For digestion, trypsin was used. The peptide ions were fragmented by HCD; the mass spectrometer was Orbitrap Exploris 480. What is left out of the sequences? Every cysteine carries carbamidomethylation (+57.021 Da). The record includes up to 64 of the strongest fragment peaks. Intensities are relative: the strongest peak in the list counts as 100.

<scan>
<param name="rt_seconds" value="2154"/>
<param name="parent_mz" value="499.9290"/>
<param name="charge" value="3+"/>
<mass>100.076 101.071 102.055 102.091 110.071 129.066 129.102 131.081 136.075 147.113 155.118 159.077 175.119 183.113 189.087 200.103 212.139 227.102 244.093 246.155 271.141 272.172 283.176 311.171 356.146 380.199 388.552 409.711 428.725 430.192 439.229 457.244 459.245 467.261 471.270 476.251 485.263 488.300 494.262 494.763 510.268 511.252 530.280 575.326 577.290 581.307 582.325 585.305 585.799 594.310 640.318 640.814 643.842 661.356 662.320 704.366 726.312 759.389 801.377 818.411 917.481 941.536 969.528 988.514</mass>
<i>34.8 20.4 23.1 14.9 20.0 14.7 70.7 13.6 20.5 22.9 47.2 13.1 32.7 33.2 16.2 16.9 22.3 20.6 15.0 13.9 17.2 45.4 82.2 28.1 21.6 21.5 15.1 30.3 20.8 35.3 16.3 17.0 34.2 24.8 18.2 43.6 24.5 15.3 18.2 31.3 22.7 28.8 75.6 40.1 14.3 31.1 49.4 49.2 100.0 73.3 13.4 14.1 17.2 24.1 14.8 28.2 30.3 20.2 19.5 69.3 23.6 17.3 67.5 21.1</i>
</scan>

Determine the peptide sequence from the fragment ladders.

Converting the precursor at m/z 499.9290 (3+) to neutral mass gives 1496.765 Da.

y ions read from the C-terminal end; the starting point is water plus a proton (19.018):
y1 175.119: +156.101 = R
y2 246.155: +71.036 = A
y4 488.300: +242.145 = a gap consistent with E + L/I, or K + N
y5 575.326: +87.026 = S
y6 704.366: +129.040 = E
y7 818.411: +114.045 = N
y8 917.481: +99.070 = V
y9 988.514: +71.033 = A
From the last y ion to the whole peptide (MH+): 509.26 = a stretch of undetermined residues

b series, N-terminal residue first, counted from a proton (1.007):
b ion 129.066: +128.059 = a gap consistent with Q, or A + G
b ion 311.171: +182.105 = a stretch of undetermined residues
b ion 439.229: +128.058 = Q
b ion 510.268: +71.039 = A
b ion 581.307: +71.039 = A

Reading, N- to C-terminus: (128.059 Da)(182.105 Da)QAAVNES(242.145 Da)AR (unresolved stretches are given as masses).

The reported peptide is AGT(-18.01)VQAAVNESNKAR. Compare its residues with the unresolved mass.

128.059 = AG (calculated 128.059)
182.105 = T(-18.01)V (calculated 182.106)
242.145 = NK (calculated 242.138)
The whole peptide comes to 1496.770 Da, against 1496.765 measured.

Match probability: 90%
Interpreted peaks: 175.119: y1 +R, 246.155: y2 +A, 488.300: y4 +NK, 575.326: y5 +S, 704.366: y6 +E, 818.411: y7 +N, 409.711: y7²⁺, 917.481: y8 +V, 459.245: y8²⁺, 988.514: y9 +A, 494.763: y9²⁺, 530.280: y10²⁺ +A, 594.310: y11²⁺ +Q, 643.842: y12²⁺ +V, 457.244: y13³⁺ +T(-18.01), 476.251: y14³⁺ +G, 129.066: b2 +AG, 311.171: b4 +T(-18.01)V, 439.229: b5 +Q, 510.268: b6 +A, 581.307: b7 +A, 471.270: y4-NH3, 801.377: y7-NH3, 585.305: y11-H2O²⁺, 585.799: y11-NH3²⁺, 101.071: a2, 283.176: a4, 494.262: p-NH3³⁺, 155.118: int T(-18.01)V-CO, 183.113: int T(-18.01)V, 200.103: int QA, 244.093: int NE, 271.141: int QAA, 430.192: int VNES, 102.055: Imm-E